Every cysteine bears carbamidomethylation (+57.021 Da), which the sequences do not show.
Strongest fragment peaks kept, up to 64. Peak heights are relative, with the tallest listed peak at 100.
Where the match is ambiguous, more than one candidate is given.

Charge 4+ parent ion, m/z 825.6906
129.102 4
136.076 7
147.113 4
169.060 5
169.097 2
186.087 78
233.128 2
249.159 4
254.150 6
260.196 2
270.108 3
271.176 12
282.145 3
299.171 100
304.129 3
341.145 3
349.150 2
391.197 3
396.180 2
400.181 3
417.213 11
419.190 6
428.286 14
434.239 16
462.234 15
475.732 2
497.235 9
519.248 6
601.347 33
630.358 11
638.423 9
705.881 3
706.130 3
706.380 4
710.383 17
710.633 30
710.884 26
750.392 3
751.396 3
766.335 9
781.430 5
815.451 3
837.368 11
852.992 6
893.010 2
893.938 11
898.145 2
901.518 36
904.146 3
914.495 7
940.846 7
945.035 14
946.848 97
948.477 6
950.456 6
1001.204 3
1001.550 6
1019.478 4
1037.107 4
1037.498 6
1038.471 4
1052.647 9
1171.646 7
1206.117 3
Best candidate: ANLYPPSNTPGDALSPGGGLRPN(deam)GQTKPLPALK (probable, 90%)
Mass error: +0.7 ppm
Protein's organism: Homo sapiens
Observed mass: 3298.733 Da
Residues whose order the peaks leave open: A1-N2, P6-T9, P10-L14, G17-N23, G24-K27, P28-L29, P30-A31
Assigned peaks:
147.113: y1
260.196: y2
428.286: y4
638.423: y6
1052.647: y10
852.992: y17^2
901.518: y18^2
601.347: y18^3
945.035: y19^2
630.358: y19^3
1171.646: y24^2
781.430: y24^3
914.495: y28^3
946.848: y29^3
1001.204: y30^3
186.087: b2
299.171: b3
462.234: b4
129.102: y1-H2O
893.010: y18-NH3^2
169.060: b2-NH3
282.145: b3-NH3
1037.498: b10-H2O
271.176: a3
434.239: a4
169.097: internal PA
270.108: internal PGD
341.145: internal PGDA
391.197: internal NLY
400.181: internal PSNT
497.235: internal PPSNT
136.076: imm(Y)

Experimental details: organism=Homo sapiens. Sample conditions: strain: HEK293T; medium: DMEM with 10% fetal calf serum and 2 mM glutamine; method: Q Exactive, HCD, label-free. The enzyme used for digestion was trypsin. Peptide fragmentation: HCD.